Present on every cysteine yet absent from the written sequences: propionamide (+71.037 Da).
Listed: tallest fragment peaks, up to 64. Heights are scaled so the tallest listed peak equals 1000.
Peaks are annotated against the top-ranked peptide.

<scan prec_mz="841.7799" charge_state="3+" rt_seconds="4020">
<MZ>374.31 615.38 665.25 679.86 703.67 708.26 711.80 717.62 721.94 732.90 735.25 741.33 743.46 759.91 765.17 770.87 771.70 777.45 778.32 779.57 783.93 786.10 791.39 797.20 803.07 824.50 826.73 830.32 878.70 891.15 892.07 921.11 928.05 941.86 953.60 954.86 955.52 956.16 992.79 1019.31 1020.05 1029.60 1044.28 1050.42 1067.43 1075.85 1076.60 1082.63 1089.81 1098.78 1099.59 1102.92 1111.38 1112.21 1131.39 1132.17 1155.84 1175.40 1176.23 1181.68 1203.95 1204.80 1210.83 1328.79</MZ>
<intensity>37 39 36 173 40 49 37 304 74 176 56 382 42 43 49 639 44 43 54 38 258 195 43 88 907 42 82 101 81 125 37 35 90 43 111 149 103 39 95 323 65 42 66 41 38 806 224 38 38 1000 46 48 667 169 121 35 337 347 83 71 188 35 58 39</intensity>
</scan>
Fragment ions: 803.07 = b22(3+); 1075.85 = b19(2+); 1111.38 = b20(2+); 1175.40 = b21(2+); 1019.31 = b18(2+); 783.93 = b21(3+); 786.10 = b14(2+); 1203.95 = b22(2+) or y22-H2O(2+); 954.86 = b17(2+); 891.15 = b16(2+); 1131.39 = y21(2+); 953.60 = y9; 1181.68 = b11; 743.46 = y7; 1328.79 = b12; 615.38 = y6; 1082.63 = b10; 374.31 = y4; 921.11 = y17(2+)
Proposed sequence: VYGDTFGQVDVFNKPIQQIAKGV
Confidence: 99%
Could also be: none in contention
Mods: none | Elemental formula: C116H179N29O34 | Monoisotopic mass: 2522.3169 Da | Share of listed intensity explained: 45% | Bond coverage: 13 of 22 | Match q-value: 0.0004 | Measured neutral mass: 2522.318 Da

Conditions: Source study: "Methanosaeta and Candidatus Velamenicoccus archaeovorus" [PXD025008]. Recorded for this sample: run type: fraction series; organism: Methanosaeta and Candidatus Velamenicoccus archaeovorus (enrichment culture); material: cells; medium: methanogenic medium with limonene as carbon source; fraction: gel slice 10. Digested with trypsin. The measurements used LTQ Orbitrap Velos as the mass spectrometer and CID for fragmentation. The fragment scans are low resolution (about ±0.5 m/z).